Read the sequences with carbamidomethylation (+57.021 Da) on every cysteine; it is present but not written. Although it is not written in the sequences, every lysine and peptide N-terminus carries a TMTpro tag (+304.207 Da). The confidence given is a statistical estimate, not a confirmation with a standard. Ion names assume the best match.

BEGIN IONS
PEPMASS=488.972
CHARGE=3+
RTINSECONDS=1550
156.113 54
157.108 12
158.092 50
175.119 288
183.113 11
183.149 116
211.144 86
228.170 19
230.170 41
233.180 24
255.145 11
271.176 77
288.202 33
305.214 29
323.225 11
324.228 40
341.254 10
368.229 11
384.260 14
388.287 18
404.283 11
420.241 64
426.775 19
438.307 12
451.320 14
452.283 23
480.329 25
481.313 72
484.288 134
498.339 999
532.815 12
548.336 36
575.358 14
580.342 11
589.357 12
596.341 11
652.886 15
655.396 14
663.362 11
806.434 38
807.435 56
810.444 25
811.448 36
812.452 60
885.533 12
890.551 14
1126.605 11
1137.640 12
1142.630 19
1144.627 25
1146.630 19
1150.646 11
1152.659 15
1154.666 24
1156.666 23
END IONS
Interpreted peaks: y1 +R = 175.119, y2 +L = 288.202, y4 +PI = 498.339, b1 +D = 420.241, b2++ +K = 426.775, b3++ +D = 484.288, b4++ +P = 532.815, b5++ +I = 589.357, y1-H2O = 157.108, y1-NH3 = 158.092, y2-NH3 = 271.176, y3-NH3 = 384.260, y4-H2O = 480.329, y4-NH3 = 481.313, y5-NH3 = 596.341, int(PI-CO) = 183.149, int(PI) = 211.144, int(PIL) = 324.228, int(KD) = 548.336, cleaved tag = 305.214
Peptide: DKDPILR - confident
Molecular formula: C53[13C]14H115N13[15N]4O18
Intensity explained: 74%
Bond coverage: 6 of 6
Protein: 26S proteasome non-ATPase regulatory subunit 1 (Psmd1, O88761)
Protein's organism: Rattus norvegicus
Measured neutral mass: 1463.894 Da
Stretches of unproven order: none

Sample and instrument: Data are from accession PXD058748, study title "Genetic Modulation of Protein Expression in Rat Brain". The analysed material came from Rattus norvegicus. Sample details: material: whole brain. Digestion protease: trypsin. Instrument: Orbitrap Fusion (fragmentation by HCD).